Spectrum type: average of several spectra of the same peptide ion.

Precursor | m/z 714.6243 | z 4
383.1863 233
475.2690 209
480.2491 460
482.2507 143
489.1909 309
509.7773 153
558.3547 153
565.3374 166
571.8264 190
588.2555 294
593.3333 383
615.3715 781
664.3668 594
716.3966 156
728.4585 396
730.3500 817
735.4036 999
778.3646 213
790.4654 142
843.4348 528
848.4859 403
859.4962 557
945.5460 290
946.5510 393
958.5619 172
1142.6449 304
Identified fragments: 558.3547 = y6, 615.3715 = y7, 728.4585 = y8, 859.4962 = y9, 958.5619 = y10, 1142.6449 = y12, 571.8264 = y12^2+, 480.2491 = b5, 593.3333 = b6, 664.3668 = b7, 735.4036 = b8, 848.4859 = b9, 475.2690 = b10^2+, 509.7773 = b11-H2O^2+, 565.3374 = a6
Proposed peptides:
1. HGSVVIAAITSC(+57.02)TNTSNPSVMLGAGLVAK 90%
Mods: carbamidomethylation on C12
Elemental formula: C121H207N35O40S2
Calculated monoisotopic mass: 2854.4681 Da
Share of listed intensity explained: 63%
Backbone bonds with an ion: 12 of 28

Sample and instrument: This one is from Zea mays. Acquired with CID fragmentation.